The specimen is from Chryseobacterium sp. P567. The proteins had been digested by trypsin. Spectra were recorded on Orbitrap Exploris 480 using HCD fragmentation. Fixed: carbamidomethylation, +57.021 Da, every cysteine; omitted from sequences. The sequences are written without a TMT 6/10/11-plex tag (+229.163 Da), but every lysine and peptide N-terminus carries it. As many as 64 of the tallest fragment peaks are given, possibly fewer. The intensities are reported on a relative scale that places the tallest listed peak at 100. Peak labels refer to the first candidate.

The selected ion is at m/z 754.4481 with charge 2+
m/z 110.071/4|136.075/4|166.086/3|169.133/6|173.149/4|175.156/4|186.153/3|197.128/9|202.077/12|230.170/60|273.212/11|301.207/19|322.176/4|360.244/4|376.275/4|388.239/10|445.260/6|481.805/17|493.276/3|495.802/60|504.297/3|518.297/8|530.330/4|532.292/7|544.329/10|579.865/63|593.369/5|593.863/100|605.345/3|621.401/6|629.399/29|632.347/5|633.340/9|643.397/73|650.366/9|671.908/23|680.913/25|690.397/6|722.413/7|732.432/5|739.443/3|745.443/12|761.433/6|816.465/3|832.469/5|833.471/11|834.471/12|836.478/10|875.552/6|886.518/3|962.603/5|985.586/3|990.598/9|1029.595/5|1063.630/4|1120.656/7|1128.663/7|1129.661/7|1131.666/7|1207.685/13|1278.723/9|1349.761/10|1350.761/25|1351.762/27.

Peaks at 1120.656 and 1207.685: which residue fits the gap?
That is a gap of 87.029, so it matches serine (S) (residue mass 87.032).

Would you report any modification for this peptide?
Modifications to report: none.

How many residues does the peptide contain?
It has 11 residues.

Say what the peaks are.
166.086 (y1), 322.176 (y3), 518.297 (y5), 875.552 (y6), 1063.630 (y8), 1120.656 (y9), 1207.685 (y10), 301.207 (b1), 388.239 (b2), 445.260 (b3), 532.292 (b4), 633.340 (b5), 990.598 (b6), 495.802 (b6^2+), 544.329 (b7^2+), 593.863 (b8^2+), 643.397 (b9^2+), 671.908 (b10^2+), 273.212 (a1), 360.244 (a2), 504.297 (a4), 605.345 (a5), 962.603 (a6), 745.443 (precursor-18^2+), 169.133 (internal PV-28), 197.128 (internal PV), 230.170 (tag ion)

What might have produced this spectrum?
ASGSTKPVVGF
Est. probability: 99%

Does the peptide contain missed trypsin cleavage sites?
Missed sites: 0.